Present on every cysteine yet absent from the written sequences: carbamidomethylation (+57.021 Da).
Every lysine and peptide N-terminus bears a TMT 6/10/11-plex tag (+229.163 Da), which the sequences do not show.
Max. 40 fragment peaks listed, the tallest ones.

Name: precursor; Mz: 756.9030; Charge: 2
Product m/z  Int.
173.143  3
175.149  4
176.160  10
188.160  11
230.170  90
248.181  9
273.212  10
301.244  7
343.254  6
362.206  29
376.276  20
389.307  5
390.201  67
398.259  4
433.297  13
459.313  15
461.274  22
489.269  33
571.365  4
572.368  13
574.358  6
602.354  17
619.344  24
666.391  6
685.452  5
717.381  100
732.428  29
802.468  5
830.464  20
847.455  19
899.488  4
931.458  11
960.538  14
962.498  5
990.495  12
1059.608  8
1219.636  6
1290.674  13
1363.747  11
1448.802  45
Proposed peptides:
#1 CVIDICM[Oxidation]K: almost certain
Mods: oxidation on M7
Elemental formula: C58[13C]8H115N13[15N]2O18S3
Monoisotopic mass: 1511.7916 Da
Error: -0.1 ppm
Intensity explained: 73%
Cleavages seen: 7 of 7
Protein match: Eukaryotic translation initiation factor 3 subunit D (EIF3D, O15371)
Species: Homo sapiens
Neutral mass: 1511.791 Da
What each peak is: 376.28 -> y1, 390.20 -> b1, 489.27 -> b2, 602.35 -> b3, 717.38 -> b4, 830.46 -> b5, 990.50 -> b6, 459.31 -> y2-CH4SO, 619.34 -> y3-CH4SO, 732.43 -> y4-CH4SO, 847.46 -> y5-CH4SO, 960.54 -> y6-CH4SO, 1059.61 -> y7-CH4SO, 362.21 -> a1, 461.27 -> a2, 574.36 -> a3, 802.47 -> a5, 962.50 -> a6, 230.17 -> cleaved tag

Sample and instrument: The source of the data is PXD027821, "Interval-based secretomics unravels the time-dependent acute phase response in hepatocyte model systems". The sample was prepared from Homo sapiens. Sample details: material: secretome (cell culture supernatant). The protease here was trypsin. The peptides were measured on Q Exactive.